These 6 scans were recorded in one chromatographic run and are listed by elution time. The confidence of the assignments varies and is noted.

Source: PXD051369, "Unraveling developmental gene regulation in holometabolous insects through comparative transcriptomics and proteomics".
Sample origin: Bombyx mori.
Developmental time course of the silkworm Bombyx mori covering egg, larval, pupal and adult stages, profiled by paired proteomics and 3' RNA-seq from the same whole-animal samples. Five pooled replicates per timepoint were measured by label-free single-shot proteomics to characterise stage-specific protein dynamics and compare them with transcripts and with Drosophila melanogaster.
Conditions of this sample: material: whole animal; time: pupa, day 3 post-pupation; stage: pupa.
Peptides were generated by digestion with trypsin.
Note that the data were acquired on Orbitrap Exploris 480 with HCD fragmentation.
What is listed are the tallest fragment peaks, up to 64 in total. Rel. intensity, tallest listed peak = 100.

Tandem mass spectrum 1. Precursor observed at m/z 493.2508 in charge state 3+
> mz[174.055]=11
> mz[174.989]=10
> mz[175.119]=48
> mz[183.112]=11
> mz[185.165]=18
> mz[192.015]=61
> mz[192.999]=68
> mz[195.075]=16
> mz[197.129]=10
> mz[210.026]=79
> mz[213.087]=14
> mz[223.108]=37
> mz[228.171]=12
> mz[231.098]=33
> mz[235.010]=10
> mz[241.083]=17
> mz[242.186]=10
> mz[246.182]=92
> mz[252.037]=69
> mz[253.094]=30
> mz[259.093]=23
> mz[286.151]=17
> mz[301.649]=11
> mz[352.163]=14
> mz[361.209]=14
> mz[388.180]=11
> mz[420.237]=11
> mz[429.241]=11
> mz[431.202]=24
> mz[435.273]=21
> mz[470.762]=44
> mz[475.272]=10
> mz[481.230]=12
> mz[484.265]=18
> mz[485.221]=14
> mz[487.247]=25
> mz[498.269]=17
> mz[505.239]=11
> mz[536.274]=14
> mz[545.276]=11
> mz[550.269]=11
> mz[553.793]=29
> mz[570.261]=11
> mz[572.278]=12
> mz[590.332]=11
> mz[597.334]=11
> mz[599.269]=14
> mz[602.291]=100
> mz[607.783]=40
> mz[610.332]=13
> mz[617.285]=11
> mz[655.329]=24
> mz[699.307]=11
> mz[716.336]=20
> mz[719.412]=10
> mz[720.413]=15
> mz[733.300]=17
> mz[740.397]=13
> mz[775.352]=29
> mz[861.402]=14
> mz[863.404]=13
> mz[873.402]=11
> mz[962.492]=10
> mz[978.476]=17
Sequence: EEIKNNH(ox)VHDVK
Posterior probability: 70%
Lower-ranked matches: none found
Measured neutral mass: 1476.731 Da
Peaks accounted for: 246.182 is y2; 361.209 is y3; 498.269 is y4; 597.334 is y5; 978.476 is y8; 553.793 is y9++; 610.332 is y10++; 259.093 is b2; 228.171 is y2-H2O; 481.230 is y8-NH3++; 545.276 is y9-NH3++; 241.083 is b2-H2O; 863.404 is b7-H2O; 550.269 is b9-H2O++; 607.783 is b10-H2O++; 231.098 is a2; 487.247 is precursor-H2O+++; 352.163 is int VHD

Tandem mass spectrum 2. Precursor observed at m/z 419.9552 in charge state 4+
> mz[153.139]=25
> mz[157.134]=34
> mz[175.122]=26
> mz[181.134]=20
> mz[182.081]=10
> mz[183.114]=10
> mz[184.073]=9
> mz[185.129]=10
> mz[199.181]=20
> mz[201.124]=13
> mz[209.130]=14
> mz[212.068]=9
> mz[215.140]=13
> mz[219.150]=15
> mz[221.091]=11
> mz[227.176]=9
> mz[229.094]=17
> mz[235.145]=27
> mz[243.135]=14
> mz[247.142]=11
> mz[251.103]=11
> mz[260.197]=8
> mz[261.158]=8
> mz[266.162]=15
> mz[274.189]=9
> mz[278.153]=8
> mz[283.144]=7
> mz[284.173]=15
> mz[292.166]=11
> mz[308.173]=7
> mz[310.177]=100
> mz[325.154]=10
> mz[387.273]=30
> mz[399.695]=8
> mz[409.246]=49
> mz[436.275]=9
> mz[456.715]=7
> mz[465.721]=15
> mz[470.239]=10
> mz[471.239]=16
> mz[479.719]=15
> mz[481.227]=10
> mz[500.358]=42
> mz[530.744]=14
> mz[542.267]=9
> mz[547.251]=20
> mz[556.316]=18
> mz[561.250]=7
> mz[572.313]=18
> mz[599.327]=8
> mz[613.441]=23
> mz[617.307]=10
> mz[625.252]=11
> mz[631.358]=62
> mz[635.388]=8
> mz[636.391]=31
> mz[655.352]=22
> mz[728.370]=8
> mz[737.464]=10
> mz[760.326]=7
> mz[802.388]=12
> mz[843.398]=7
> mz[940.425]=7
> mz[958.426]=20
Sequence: YGIHKEN(deam)DYFVYK
Posterior probability: 98%
Lower-ranked matches: none found
Explained intensity: 28%; Measured neutral mass: 1675.792 Da
Peaks accounted for: 310.177 is y2; 409.246 is y3; 556.316 is y4; 221.091 is b2; 471.239 is b4; 599.327 is b5; 728.370 is b6; 843.398 is b7; 958.426 is b8; 479.719 is b8++; 561.250 is b9++; 292.166 is y2-H2O; 530.744 is y8-H2O++; 940.425 is b8-H2O; 308.173 is int GIH

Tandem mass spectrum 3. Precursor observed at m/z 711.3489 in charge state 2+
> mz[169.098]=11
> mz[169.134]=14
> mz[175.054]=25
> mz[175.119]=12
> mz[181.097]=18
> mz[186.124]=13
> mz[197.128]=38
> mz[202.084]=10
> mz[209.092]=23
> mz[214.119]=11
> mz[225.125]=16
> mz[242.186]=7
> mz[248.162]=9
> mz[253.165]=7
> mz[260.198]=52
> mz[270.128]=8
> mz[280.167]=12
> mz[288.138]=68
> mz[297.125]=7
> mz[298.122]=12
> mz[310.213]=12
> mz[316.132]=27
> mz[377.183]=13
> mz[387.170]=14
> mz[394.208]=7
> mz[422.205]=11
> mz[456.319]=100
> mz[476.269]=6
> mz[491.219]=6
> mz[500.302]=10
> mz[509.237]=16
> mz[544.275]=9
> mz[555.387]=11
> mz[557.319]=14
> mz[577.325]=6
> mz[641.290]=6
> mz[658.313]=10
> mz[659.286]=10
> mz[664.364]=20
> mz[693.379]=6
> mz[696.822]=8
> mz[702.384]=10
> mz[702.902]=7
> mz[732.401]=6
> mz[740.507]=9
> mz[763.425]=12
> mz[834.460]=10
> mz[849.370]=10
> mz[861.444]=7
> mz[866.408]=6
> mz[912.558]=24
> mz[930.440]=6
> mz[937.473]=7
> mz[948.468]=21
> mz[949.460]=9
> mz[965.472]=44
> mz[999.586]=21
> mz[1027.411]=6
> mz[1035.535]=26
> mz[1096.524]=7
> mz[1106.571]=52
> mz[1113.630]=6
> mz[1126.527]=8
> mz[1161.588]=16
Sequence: (ac)-C(cam)IASNAVSTEVTK
Posterior probability: 80%
Lower-ranked matches: none found
Measured neutral mass: 1420.683 Da
Peaks accounted for: 248.162 is y2; 476.269 is y4; 577.325 is y5; 664.364 is y6; 763.425 is y7; 834.460 is y8; 1035.535 is y10; 1106.571 is y11; 316.132 is b2; 387.170 is b3; 659.286 is b6; 298.122 is b2-H2O; 175.054 is a1; 288.138 is a2

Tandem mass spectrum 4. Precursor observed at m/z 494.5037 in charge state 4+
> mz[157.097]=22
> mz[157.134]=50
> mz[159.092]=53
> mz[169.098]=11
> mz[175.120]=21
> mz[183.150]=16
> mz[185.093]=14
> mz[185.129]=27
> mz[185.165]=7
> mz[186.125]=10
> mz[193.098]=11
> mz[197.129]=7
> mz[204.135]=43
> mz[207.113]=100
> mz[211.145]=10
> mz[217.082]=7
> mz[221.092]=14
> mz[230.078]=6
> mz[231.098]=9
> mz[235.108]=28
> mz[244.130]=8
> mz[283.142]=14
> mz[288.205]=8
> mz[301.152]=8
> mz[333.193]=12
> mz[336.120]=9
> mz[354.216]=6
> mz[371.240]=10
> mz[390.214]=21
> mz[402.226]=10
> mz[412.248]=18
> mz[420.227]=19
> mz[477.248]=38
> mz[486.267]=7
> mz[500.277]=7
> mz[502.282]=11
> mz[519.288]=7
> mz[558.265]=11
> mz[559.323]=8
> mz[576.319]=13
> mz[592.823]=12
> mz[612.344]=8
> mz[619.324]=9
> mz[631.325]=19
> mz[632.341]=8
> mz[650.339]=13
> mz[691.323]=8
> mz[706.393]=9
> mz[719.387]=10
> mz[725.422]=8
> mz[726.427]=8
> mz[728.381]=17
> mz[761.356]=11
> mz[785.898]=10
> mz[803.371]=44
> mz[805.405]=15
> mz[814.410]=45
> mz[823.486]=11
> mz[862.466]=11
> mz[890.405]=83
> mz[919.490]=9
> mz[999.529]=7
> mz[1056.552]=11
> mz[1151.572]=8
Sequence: IAYGDGVDKHTELVSWK(cam)
Posterior probability: 70%
Lower-ranked matches: none found
Measured neutral mass: 1973.986 Da
Peaks accounted for: 204.135 is y1; 390.214 is y2; 477.248 is y3; 576.319 is y4; 919.490 is y7; 1056.552 is y8; 592.823 is y9++; 650.339 is y10++; 728.381 is y12++; 785.898 is y13++; 814.410 is y14++; 185.129 is b2; 186.125 is y1-H2O; 805.405 is y14-H2O++; 157.134 is a2; 230.078 is int GDG; 336.120 is int YGD; 159.092 is imm. W

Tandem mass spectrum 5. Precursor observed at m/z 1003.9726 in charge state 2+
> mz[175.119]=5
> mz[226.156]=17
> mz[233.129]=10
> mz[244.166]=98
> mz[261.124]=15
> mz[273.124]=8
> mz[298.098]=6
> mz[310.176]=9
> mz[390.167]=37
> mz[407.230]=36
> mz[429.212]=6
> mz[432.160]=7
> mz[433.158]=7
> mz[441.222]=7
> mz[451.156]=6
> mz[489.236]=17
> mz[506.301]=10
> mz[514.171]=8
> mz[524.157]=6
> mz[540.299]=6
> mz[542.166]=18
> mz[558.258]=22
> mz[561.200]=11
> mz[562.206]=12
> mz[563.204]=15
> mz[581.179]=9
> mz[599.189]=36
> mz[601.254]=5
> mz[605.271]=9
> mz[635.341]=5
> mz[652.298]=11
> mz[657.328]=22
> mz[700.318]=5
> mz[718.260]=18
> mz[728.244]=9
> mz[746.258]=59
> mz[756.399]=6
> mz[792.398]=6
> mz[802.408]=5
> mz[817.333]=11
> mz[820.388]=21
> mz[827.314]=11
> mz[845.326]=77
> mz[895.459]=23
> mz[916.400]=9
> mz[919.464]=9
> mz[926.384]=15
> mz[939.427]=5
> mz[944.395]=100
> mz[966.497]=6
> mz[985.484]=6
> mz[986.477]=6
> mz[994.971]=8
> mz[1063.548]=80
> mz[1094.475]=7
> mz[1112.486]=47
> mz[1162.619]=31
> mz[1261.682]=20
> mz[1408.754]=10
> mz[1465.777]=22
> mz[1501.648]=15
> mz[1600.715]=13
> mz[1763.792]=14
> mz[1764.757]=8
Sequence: (ac)-SDC(cam)HGFVVPAPYEVYPK
Posterior probability: 80%
Lower-ranked matches: none found
Measured neutral mass: 2005.931 Da
Peaks accounted for: 244.166 is y2; 407.230 is y3; 506.301 is y4; 635.341 is y5; 895.459 is y7; 966.497 is y8; 1063.548 is y9; 1162.619 is y10; 1261.682 is y11; 1408.754 is y12; 1465.777 is y13; 542.166 is b4; 599.189 is b5; 746.258 is b6; 845.326 is b7; 944.395 is b8; 1112.486 is b10; 605.271 is b11++; 1501.648 is b13; 1600.715 is b14; 1763.792 is b15; 226.156 is y2-H2O; 524.157 is b4-H2O; 581.179 is b5-H2O; 728.244 is b6-H2O; 827.314 is b7-H2O; 926.384 is b8-H2O; 1094.475 is b10-H2O; 514.171 is a4; 718.260 is a6; 817.333 is a7; 916.400 is a8; 994.971 is precursor-H2O++; 233.129 is int PY-CO; 261.124 is int PY; 298.098 is int C(cam)H; 390.167 is int PYE; 429.212 is int PAPY; 489.236 is int PYEV; 558.258 is int PAPYE; 652.298 is int PYEVY; 657.328 is int PAPYEV

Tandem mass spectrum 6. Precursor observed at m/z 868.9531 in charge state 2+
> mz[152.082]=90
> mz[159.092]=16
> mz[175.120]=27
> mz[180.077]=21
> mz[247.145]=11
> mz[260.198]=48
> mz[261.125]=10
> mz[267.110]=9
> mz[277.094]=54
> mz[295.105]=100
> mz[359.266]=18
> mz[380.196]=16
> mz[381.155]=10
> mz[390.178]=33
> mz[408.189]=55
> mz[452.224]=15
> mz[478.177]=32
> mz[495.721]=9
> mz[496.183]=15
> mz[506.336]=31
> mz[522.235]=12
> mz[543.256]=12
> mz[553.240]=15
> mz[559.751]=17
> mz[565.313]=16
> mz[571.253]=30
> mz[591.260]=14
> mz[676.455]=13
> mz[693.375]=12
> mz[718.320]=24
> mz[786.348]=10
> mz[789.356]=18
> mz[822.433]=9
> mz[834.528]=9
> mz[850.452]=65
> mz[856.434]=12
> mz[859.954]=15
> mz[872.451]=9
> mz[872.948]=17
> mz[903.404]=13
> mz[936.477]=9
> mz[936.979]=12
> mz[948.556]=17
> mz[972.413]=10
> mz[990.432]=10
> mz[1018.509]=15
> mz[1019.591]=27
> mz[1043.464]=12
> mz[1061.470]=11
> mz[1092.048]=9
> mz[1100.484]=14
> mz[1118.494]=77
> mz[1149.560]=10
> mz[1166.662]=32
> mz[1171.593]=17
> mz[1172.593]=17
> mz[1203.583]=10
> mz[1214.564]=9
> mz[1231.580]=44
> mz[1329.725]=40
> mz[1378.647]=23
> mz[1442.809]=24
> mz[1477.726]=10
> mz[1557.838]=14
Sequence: (ac)-HDIYFANSAGIFVLK
Posterior probability: 70%
Lower-ranked matches: none found
Measured neutral mass: 1735.892 Da
Peaks accounted for: 260.198 is y2; 359.266 is y3; 506.336 is y4; 948.556 is y9; 1019.591 is y10; 1166.662 is y11; 1329.725 is y12; 1442.809 is y13; 1557.838 is y14; 180.077 is b1; 295.105 is b2; 408.189 is b3; 571.253 is b4; 718.320 is b5; 789.356 is b6; 903.404 is b7; 990.432 is b8; 495.721 is b8++; 1061.470 is b9; 1118.494 is b10; 559.751 is b10++; 1231.580 is b11; 1378.647 is b12; 1477.726 is b13; 277.094 is b2-H2O; 390.178 is b3-H2O; 553.240 is b4-H2O; 1043.464 is b9-H2O; 522.235 is b9-H2O++; 1100.484 is b10-H2O; 152.082 is a1; 267.110 is a2; 380.196 is a3; 543.256 is a4; 1203.583 is a11; 859.954 is precursor-H2O++; 247.145 is int FV